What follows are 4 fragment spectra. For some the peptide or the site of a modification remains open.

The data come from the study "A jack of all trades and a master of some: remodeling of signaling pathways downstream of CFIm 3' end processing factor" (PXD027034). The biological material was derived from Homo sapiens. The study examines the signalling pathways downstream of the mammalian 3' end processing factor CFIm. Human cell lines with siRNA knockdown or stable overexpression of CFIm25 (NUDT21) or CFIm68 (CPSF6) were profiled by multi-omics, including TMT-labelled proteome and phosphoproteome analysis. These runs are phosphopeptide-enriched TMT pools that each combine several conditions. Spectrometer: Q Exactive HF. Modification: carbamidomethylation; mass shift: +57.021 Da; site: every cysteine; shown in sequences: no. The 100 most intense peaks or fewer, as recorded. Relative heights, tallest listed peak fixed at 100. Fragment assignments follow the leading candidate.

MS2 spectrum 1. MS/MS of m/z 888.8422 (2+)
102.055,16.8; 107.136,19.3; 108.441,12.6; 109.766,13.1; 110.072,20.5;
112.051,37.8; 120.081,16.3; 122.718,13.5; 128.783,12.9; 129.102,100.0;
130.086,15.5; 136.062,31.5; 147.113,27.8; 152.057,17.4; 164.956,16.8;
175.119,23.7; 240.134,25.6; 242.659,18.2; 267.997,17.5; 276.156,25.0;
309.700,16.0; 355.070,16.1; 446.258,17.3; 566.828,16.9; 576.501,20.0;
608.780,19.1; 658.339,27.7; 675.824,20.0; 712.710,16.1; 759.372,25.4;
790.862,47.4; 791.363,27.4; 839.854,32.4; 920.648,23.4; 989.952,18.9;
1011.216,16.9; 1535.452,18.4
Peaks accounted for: no assignments
Sequence: no reliable match
Precursor neutral mass: 1775.670 Da

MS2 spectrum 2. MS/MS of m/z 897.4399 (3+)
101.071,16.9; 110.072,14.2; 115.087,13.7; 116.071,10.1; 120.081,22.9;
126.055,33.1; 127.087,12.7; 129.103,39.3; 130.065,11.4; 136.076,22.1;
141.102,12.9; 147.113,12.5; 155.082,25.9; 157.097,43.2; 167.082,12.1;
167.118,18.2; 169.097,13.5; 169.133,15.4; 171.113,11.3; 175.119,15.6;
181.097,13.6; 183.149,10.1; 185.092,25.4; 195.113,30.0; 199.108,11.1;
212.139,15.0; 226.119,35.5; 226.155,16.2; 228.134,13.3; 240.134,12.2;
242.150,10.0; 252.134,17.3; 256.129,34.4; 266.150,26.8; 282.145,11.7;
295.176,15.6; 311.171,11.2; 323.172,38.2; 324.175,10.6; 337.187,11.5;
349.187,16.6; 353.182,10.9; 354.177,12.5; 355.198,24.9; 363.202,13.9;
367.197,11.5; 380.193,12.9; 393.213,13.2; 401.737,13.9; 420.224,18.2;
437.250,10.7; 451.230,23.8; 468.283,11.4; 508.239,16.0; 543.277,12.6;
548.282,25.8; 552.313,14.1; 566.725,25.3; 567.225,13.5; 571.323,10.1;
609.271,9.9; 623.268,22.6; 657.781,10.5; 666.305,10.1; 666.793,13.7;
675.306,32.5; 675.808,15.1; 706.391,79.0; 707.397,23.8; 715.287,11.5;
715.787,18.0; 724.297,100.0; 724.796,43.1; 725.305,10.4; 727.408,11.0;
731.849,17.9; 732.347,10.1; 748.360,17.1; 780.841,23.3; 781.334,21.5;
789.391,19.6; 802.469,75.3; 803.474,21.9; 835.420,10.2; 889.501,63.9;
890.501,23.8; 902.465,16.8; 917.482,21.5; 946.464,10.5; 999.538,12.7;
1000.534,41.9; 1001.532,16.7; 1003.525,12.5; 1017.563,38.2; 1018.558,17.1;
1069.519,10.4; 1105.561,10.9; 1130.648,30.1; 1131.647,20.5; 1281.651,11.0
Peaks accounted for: no assignments
Sequence: no peptide assigned
Precursor neutral mass: 2689.298 Da

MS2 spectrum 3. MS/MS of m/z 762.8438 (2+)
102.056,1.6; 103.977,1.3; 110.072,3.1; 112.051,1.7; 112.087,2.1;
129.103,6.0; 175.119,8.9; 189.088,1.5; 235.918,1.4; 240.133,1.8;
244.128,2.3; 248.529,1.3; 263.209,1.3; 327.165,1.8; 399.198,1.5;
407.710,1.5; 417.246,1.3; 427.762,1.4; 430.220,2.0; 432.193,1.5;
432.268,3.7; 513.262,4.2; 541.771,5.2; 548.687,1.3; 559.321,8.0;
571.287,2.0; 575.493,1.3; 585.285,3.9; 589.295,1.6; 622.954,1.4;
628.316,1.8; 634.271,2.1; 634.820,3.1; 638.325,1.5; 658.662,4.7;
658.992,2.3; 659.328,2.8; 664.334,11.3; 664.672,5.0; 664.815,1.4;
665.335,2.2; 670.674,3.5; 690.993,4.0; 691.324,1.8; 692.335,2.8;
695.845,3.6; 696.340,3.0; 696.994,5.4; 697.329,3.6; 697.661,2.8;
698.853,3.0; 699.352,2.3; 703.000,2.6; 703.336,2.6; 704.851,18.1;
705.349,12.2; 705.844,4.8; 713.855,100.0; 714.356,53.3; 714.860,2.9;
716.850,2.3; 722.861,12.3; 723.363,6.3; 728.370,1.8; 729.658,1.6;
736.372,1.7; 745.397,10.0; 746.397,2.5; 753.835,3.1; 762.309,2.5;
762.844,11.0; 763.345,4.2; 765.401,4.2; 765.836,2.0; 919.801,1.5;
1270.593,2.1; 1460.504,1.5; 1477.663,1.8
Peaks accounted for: no assignments
Sequence: unidentified
Precursor neutral mass: 1523.673 Da

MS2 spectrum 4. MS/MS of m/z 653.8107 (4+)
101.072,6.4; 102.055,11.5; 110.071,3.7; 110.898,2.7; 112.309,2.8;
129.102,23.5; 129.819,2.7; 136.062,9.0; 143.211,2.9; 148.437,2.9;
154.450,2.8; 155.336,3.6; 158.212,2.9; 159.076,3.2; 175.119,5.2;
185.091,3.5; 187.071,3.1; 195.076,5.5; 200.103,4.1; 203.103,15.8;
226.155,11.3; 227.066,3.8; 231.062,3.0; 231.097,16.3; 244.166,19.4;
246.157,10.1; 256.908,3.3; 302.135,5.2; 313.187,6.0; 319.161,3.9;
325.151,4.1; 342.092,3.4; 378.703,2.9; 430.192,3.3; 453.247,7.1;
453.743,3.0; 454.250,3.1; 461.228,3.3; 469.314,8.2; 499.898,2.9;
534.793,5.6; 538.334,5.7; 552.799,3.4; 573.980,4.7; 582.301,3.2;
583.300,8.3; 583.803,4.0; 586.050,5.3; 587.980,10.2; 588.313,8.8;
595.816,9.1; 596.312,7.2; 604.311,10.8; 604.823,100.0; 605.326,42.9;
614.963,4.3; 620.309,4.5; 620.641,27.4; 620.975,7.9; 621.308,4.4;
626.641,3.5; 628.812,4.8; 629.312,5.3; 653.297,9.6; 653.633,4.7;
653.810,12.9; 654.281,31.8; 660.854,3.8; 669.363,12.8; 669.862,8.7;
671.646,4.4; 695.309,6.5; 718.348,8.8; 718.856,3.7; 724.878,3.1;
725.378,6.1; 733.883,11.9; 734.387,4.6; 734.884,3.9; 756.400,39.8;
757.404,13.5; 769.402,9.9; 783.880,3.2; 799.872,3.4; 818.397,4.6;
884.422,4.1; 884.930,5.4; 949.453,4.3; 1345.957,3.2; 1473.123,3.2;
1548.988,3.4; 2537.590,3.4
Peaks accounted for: no assignments
Sequence: unassigned
Precursor neutral mass: 2611.214 Da